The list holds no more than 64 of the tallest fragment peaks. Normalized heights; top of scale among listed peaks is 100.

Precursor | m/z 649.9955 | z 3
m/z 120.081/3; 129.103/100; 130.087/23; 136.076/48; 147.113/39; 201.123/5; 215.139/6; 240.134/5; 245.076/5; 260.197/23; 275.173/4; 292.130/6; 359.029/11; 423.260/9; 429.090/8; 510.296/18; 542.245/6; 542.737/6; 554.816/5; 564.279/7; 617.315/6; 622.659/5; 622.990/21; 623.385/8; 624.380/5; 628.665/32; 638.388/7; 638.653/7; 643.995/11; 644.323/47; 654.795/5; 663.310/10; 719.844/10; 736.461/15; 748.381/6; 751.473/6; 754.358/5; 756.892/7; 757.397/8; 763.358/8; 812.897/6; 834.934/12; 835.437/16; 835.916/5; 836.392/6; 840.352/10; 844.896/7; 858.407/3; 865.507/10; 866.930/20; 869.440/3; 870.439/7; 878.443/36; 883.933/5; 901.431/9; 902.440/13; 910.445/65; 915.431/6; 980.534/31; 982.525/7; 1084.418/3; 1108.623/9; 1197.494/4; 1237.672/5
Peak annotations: 147.113 y1 +K | 260.197 y2 +I | 423.260 y3 +Y | 510.296 y4 +S | 623.385 y5 +L | 736.461 y6 +L | 865.507 y7 +E | 980.534 y8 +D | 1108.623 y9 +K | 554.816 y9(2+) | 1237.672 y10 +E | 756.892 y12(2+) +QM(ox) | 866.930 y14(2+) +GY | 910.445 y15(2+) +S | 564.279 b5 | 840.352 b7 +M(ox)E | 542.245 b9(2+) +KD | 663.310 b11(2+) +EL | 719.844 b12(2+) +L | 763.358 b13(2+) +S | 844.896 b14(2+) +Y | 901.431 b15(2+) +I | 129.103 y1-H2O | 130.087 y1-NH3 | 748.381 y12-NH3(2+) | 834.934 y14-CH4SO(2+) | 858.407 y14-NH3(2+) | 878.443 y15-CH4SO(2+) | 654.795 b11-NH3(2+) | 754.358 b13-H2O(2+) | 836.392 b14-NH3(2+) | 628.665 parent-CH4SO(3+) | 643.995 parent-H2O(3+) | 644.323 parent-NH3(3+) | 201.123 internal LS | 245.076 internal DE | 292.130 internal YQ | 136.076 imm(Y) | 757.397 y12(2+)+i | 835.437 y14-CH4SO(2+)+i
Call: KSGYQM(ox)EKDELLSYIK (99%)
Matched intensity: 81% | Backbone bonds with an ion: 14 of 15 | Protein: CCA tRNA nucleotidyltransferase 1, mitochondrial (TRNT1, Q96Q11) | Protein positions: 417-432 | Neutral mass: 1946.965 Da | Order not fixed by the main ion series: G3-Y4

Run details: Organism: Homo sapiens. Proteins were subjected to digestion with trypsin. Ion dissociation was performed by HCD.